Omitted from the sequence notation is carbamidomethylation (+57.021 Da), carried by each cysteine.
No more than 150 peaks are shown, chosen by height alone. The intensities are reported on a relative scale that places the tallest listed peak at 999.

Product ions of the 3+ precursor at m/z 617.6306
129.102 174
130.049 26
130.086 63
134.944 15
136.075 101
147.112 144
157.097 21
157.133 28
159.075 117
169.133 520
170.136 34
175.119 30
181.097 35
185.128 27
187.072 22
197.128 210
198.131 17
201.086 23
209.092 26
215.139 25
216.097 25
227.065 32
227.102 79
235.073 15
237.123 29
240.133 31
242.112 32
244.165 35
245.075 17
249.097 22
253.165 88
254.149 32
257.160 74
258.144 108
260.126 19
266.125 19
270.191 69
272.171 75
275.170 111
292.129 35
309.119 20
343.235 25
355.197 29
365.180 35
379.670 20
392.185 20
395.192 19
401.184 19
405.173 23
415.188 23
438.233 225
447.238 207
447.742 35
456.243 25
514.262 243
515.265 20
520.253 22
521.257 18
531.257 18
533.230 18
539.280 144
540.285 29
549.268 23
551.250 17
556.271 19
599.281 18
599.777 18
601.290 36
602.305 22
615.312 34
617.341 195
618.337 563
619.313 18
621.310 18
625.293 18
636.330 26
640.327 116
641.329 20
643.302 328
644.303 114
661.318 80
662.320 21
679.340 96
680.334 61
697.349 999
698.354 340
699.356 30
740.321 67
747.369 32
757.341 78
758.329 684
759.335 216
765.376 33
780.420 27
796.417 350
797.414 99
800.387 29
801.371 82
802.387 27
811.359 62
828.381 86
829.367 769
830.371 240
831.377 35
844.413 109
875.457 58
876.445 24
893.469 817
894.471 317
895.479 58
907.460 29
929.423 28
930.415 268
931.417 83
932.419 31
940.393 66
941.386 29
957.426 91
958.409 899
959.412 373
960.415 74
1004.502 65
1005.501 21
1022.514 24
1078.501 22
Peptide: LREDEN[Deamidated]AEPVGTTYQK [high, 99%]
Monoisotopic mass: 1849.8694 Da | Precursor mass error: +0.3 ppm | Share of listed intensity explained: 82% | Bond coverage: 13 of 15 | From protein: Drebrin (Dbn1, Q9QXS6) | Residues: 150-165 | Protein's organism: Mus musculus | Neutral mass: 1849.870 Da | Order not fixed by the main ion series: L1-R2, E3-D4
Identified fragments: 697.349 -> y6; 958.409 -> b8; 893.469 -> y8; 829.367 -> b7; 758.329 -> b6; 169.133 -> int PV-CO; 959.412 -> b8 isotope; 796.417 -> y7; 698.354 -> y6 isotope; 643.302 -> b5; 894.471 -> y8 isotope; 930.415 -> a8; 514.262 -> b4; 830.371 -> b7 isotope; 438.233 -> y3; 759.335 -> b6 isotope; 197.128 -> int PV; 447.238 -> y8++; 129.102 -> y1-H2O; 147.112 -> y1; 539.280 -> y4; 159.075 -> int GT; 640.327 -> y5; 644.303 -> b5 isotope; 275.170 -> y2; 258.144 -> y2-NH3; 136.075 -> immonium Y; 797.414 -> y7 isotope; 679.340 -> y6-H2O; 253.165 -> b2-NH3; 931.417 -> a8 isotope; 801.371 -> a7; 227.102 -> int EP; 960.415 -> b8 2nd isotope; 257.160 -> y2-H2O; 270.191 -> b2; 740.321 -> b6-H2O; 940.393 -> b8-H2O; 1004.502 -> y9-H2O; 130.086 -> y1-NH3; 811.359 -> b7-H2O; 895.479 -> y8 2nd isotope; 875.457 -> y8-H2O; 447.742 -> y8++ isotope; 831.377 -> b7 2nd isotope; 292.129 -> int YQ; 615.312 -> a5; 170.136 -> int PV-CO isotope; 227.065 -> int ED-H2O; 254.149 -> int PVG; 242.112 -> int GTT-H2O; 932.419 -> a8 2nd isotope; 699.356 -> y6 2nd isotope; 355.197 -> int PVGT; 540.285 -> y4 isotope; 209.092 -> int EP-H2O; 456.243 -> int PVGTT; 1022.514 -> y9; 876.445 -> y8-NH3; 201.086 -> int AE; 415.188 -> b7++; 187.072 -> int N[Deamidated]A; 1005.501 -> y9-H2O isotope; 157.097 -> int VG; 515.265 -> b4 isotope; 641.329 -> y5 isotope; 379.670 -> b6++; 260.126 -> int GTT; 625.293 -> b5-H2O; 245.075 -> int ED; 198.131 -> int PV isotope

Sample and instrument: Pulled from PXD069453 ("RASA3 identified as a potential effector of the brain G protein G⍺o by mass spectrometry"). The material is from Mus musculus. Conditions of this sample: material: whole brain lysate immunoprecipitate; treatment: control IgG IP; extract: gel plug in-gel tryptic digest. The proteins were cleaved with trypsin. Data were collected on Q Exactive Plus.